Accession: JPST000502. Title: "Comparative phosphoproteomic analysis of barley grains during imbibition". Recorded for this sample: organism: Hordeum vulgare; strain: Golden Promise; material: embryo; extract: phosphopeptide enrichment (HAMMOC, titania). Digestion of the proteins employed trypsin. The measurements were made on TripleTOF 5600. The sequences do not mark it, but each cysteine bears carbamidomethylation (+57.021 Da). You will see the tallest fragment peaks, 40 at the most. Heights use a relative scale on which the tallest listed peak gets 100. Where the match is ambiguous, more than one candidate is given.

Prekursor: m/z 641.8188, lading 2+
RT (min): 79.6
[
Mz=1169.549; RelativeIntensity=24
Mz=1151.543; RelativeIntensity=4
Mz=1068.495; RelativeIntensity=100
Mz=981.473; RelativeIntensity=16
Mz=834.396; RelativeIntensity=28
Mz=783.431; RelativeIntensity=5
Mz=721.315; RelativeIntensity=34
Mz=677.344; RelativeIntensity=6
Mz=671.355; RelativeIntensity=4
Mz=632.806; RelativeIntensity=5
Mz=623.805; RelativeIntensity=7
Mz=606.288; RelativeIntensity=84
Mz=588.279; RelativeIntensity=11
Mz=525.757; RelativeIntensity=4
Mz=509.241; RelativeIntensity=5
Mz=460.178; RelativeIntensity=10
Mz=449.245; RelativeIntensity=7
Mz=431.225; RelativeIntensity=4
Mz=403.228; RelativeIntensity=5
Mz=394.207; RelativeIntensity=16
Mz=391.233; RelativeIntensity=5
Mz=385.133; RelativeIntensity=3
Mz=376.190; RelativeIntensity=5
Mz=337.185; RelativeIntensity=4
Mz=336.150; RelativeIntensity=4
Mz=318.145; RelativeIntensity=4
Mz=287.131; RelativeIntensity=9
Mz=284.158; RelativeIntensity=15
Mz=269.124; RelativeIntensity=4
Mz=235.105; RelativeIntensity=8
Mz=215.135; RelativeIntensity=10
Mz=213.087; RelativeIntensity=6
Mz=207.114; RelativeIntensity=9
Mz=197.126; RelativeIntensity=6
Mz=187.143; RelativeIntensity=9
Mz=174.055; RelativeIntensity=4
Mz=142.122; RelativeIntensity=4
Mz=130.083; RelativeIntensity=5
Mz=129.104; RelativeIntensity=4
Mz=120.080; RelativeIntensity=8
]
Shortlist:
  ITSFLDPDGW(kyn)K: 0.90
Modified residues: oxidation to kynurenine on W10 | Molecular formula: C59H87N13O19 | Precursor mass error: -0.8 ppm | Explained intensity: 87% | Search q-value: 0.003
Assignments:
120.08,immonium F
129.10,y(1)-H2O
187.14,a(2)
197.13,b(2)-H2O
207.11,internal SF-CO
213.09,internal DP
215.14,b(2)
235.11,internal SF
284.16,b(3)-H2O
337.19,y(2)
385.13,internal DPDG
394.21,y(3)
431.23,b(4)-H2O
449.25,b(4)
460.18,internal PDGW(kyn)
509.24,y(4)
525.76,y(9)-H2O++
588.28,y(5)-H2O
606.29,y(5)
632.81,precursor-H2O++
677.34,b(6)
721.32,y(6)
834.40,y(7)
981.47,y(8)
1068.50,y(9)
1151.54,y(10)-H2O
1169.55,y(10)